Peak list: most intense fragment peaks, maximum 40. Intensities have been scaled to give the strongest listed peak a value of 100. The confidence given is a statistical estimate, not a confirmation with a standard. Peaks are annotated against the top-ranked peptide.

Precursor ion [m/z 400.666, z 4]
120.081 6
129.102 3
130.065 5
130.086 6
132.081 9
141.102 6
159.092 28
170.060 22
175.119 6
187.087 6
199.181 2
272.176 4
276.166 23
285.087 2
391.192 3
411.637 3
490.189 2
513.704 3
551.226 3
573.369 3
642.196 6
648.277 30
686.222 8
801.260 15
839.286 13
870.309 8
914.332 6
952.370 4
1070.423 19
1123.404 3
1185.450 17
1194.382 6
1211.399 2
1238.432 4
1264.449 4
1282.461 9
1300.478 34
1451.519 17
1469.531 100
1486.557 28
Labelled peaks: 175.12 [y_1 +R] | 276.17 [y_2 +T] | 391.19 [y_3 +D] | 551.23 [y_4 +C[Carbamidomethyl]] | 648.28 [y_5 +P] | 914.33 [y_7 +ID[Cation:Ca]] | 1070.42 [y_9 +GV] | 1185.45 [y_10 +D] | 1300.48 [y_11 +D] | 1486.56 [y_12 +W] | 952.37 [b_8] | 1282.46 [y_11-H2O] | 1469.53 [y_12-NH3] | 272.18 [a_2] | 159.09 [imm. W]
Shortlist:
1. LWDDGVIDPC[Carbamidomethyl]DTR plus a calcium ion in place of two protons (+37.947 Da), site not determined - 0.90

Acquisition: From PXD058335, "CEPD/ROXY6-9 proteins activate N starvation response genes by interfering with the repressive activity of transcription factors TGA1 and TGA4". Sample source (organism): Arabidopsis thaliana. Sample conditions: strain: Col-0; material: root; treatment: biotin 150 µM, 1 h; extract: streptavidin pull-down of biotinylated proteins. The proteins were cleaved with trypsin. The instrument in this experiment was Q Exactive HF. Processing: isotope clusters collapsed and converted to charge 1; other peaks left as measured.